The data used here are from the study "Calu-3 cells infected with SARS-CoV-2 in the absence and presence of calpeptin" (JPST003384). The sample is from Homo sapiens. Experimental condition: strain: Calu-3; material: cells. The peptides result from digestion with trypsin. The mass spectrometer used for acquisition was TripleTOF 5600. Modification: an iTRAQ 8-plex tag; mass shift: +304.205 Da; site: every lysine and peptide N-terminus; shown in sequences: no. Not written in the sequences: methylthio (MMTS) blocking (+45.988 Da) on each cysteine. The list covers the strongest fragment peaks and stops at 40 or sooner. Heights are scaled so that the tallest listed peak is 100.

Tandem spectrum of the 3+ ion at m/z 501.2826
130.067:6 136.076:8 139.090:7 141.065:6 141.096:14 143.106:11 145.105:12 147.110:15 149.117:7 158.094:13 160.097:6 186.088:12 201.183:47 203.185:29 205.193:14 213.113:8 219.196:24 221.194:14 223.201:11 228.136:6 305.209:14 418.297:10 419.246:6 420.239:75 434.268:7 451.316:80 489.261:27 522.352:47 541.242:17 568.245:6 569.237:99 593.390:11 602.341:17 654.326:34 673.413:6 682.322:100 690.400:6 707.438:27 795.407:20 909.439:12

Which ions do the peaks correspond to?
y1 +K (451.32) | y2 +A (522.35) | y3 +A (593.39) | y4 +N (707.44) | b1 +D (420.24) | b2 +C (569.24) | b3 +L (682.32) | b4 +I (795.41) | b5 +N (909.44) | y4-NH3 (690.40) | a2 (541.24) | a3 (654.33) | NA-CO internal (158.09) | NA internal (186.09) | IN internal (228.14)

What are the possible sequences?
DCLINAAK (very high)

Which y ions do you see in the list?
y1, y2, y3 and y4.

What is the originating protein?
T-complex protein 1 subunit alpha (TCP1, P17987), residues 146 to 153.